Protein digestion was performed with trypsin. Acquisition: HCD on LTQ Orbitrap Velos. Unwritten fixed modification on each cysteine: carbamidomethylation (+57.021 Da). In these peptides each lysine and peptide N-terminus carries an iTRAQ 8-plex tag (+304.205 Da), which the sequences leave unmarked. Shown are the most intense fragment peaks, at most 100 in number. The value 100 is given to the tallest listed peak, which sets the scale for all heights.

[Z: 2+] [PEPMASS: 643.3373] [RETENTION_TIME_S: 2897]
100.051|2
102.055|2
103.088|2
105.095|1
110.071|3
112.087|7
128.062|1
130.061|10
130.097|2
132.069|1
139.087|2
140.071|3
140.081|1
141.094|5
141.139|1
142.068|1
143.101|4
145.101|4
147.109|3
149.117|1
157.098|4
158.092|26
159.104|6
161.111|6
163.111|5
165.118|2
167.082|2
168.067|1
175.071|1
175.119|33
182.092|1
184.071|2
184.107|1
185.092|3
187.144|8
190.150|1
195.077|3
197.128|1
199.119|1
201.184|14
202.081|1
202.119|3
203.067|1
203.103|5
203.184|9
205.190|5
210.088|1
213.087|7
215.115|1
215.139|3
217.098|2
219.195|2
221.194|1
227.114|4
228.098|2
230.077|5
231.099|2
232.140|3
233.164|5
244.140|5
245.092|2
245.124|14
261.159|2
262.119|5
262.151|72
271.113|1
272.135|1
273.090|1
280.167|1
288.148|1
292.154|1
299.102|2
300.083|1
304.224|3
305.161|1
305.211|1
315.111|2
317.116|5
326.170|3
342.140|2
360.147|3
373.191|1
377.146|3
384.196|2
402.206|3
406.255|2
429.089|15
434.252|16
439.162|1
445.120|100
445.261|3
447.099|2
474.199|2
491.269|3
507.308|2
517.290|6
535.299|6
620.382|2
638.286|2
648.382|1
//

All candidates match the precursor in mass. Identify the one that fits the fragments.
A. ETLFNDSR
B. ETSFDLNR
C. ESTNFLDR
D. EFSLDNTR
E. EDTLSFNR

(A)
The number of matched b and y ions is 6 for A, 4 for B, 2 for C, 2 for D and 2 for E.

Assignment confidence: 0.99
Marked peaks:
175.119  y1
262.151  y2
638.286  y5
434.252  b1
535.299  b2
648.382  b3
158.092  y1-NH3
244.140  y2-H2O
245.124  y2-NH3
360.147  y3-NH3
517.290  b2-H2O
406.255  a1
507.308  a2
620.382  a3
377.146  internal-FND
102.055  imm. E
112.087  imm. R-NH3
305.211  tag ion